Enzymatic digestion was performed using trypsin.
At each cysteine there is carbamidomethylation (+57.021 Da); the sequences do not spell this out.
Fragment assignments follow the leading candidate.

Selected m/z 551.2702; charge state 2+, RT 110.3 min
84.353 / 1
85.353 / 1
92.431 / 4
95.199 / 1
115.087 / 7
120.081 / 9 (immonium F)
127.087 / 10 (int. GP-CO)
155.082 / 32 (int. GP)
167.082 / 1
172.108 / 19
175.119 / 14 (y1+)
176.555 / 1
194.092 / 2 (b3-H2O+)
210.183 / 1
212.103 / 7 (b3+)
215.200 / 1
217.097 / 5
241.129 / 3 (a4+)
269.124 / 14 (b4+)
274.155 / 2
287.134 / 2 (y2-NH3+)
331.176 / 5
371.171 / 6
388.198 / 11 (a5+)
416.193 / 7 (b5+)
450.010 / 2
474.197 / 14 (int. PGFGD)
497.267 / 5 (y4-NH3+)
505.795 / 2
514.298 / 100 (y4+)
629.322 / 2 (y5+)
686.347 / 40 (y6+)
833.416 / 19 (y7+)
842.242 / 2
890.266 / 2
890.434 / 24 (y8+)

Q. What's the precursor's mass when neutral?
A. Evaluating 2 × (m/z − 1.00728) gives 1100.526 Da.

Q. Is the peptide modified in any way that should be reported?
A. No, nothing to report.

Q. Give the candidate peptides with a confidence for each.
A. GGPGFGDPIER
ID confidence: high, 99%
Other contenders: none

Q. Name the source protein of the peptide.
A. Hydantoinase B/oxoprolinase family protein (HG562_03450, A0AAE7TSL7, Helicobacter pylori), residues 612 to 622 (not unique: other genes encoding it, 32).